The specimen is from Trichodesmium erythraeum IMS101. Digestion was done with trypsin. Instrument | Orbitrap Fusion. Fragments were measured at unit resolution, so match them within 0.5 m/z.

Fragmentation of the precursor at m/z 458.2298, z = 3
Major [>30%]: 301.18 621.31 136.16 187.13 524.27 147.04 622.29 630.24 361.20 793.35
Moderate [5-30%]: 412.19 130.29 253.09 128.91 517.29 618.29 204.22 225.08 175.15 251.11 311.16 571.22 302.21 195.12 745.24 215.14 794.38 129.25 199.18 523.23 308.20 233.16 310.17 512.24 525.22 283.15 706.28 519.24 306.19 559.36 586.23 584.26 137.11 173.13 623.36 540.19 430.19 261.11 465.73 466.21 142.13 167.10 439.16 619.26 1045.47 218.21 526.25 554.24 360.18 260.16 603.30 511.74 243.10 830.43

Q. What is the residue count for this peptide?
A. 12 amino acid residues.

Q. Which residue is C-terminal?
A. Residue: lysine (K).

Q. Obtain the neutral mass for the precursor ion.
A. 1371.668 Da, calculated as (m/z − 1.00728) × 3.

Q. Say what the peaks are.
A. {"147.04": "y1", "204.22": "y2", "301.18": "y3", "430.19": "y4", "559.36": "y5", "706.28": "y6", "793.35": "y7", "465.73": "y8++", "1045.47": "y9", "523.23": "y9++", "630.24": "y11++", "215.14": "b2", "283.15": "y3-H2O", "412.19": "y4-H2O", "621.31": "y11-H2O++", "310.17": "b3-H2O", "187.13": "a2", "794.38": "y7 iso1"}

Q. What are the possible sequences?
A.
- ITIDHSFEEPGK: confident

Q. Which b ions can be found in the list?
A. b2.

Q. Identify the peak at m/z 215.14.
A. It is b2 at m/z 215.14: the first 2 residues (IT), charge 1+.